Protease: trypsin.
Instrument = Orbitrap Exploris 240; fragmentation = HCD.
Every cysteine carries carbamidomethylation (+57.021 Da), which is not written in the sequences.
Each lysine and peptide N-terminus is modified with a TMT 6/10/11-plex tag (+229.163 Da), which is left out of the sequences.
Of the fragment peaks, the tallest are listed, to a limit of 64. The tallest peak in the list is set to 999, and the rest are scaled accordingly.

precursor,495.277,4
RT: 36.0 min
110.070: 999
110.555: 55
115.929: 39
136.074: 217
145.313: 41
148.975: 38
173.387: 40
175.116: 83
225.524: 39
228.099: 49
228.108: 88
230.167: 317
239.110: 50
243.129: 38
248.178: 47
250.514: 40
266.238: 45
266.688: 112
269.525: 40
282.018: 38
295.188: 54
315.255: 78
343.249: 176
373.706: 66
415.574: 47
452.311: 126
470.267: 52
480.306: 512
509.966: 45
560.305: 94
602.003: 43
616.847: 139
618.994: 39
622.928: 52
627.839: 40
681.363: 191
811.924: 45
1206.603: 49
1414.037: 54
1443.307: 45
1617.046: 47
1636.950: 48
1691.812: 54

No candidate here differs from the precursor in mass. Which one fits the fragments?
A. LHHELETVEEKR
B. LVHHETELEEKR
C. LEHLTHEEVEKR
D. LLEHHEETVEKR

Select A (LHHELETVEEKR). b and y ions matched to peaks: 7 for A, 4 for B, 4 for C and 5 for D.

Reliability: 99%
Assigned peaks: 110.070: immonium H, 175.116: y1, 230.167: whole tag, 243.129: EL internal, 266.688: y2++, 315.255: a1, 343.249: b1, 373.706: b4++, 452.311: a2, 480.306: b2, 560.305: y7++, 616.847: y8++, 681.363: y9++